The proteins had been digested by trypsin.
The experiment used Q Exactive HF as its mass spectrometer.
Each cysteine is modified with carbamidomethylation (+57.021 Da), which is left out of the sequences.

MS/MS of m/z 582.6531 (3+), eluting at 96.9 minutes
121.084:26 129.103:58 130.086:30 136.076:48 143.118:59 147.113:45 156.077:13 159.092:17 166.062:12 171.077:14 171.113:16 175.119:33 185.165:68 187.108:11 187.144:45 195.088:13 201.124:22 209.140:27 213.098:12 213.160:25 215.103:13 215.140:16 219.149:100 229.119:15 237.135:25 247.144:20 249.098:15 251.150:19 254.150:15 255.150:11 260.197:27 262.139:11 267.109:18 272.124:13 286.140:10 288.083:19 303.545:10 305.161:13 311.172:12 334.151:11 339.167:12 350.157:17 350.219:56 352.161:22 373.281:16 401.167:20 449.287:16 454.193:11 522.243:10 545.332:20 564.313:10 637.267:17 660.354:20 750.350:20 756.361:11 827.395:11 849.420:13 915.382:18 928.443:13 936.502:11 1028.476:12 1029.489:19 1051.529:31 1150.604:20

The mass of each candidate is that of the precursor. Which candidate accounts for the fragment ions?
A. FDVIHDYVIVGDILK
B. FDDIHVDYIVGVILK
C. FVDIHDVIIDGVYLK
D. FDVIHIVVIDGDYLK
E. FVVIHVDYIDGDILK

E = FVVIHVDYIDGDILK.

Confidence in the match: confident, 99%
Explained peaks: 129.10: y1-H2O | 130.09: y1-NH3 | 136.08: immonium Y | 147.11: y1 | 187.14: y3++ | 219.15: a2 | 247.14: b2 | 260.20: y2 | 286.14: IDG internal | 288.08: DGD internal | 350.22: VIH internal | 352.16: HVD internal | 373.28: y3 | 401.17: IDGD internal | 449.29: VVIH internal | 545.33: y5 | 660.35: y6 | 936.50: y8 | 1051.53: y9 | 1150.60: y10